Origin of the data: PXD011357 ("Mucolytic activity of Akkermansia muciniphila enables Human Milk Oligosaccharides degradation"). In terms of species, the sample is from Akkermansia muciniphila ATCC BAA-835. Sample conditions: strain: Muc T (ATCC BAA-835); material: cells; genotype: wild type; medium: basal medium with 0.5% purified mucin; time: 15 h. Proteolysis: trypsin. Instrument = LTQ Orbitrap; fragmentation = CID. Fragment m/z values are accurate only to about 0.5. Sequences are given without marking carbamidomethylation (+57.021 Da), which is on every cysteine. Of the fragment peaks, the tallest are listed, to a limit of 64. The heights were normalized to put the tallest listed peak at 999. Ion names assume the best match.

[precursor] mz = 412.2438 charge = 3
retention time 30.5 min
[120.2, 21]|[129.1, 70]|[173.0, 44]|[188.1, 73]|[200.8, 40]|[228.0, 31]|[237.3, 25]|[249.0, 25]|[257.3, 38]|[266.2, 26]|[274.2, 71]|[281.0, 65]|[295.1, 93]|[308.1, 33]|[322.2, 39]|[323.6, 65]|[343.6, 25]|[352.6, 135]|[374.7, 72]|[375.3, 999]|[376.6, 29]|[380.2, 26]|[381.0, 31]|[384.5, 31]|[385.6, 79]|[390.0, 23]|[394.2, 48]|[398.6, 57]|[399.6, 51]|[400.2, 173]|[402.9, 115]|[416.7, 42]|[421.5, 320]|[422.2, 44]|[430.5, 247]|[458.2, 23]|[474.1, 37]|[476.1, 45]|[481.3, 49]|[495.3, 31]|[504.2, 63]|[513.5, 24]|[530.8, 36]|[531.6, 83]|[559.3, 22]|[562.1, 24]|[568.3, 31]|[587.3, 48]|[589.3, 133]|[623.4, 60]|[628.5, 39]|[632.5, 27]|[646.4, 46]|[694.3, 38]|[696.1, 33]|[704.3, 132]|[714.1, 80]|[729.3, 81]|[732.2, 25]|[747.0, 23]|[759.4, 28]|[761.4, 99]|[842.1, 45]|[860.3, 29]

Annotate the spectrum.
274.2 y2 | 375.3 y3 | 474.1 y4 | 266.2 y5(2+) | 646.4 y6 | 759.4 y7 | 228.0 b2 | 589.3 b5 | 295.1 b5(2+) | 704.3 b6 | 352.6 b6(2+) | 761.4 b7 | 430.5 b8(2+) | 120.2 imm F

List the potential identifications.
VKTFLDGVTVR
Reliability: confident

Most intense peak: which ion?
Identity of m/z 375.3: y3 - the last 3 residues (TVR), charge 1+.

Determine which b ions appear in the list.
b2, b5, b6, b7 and b8.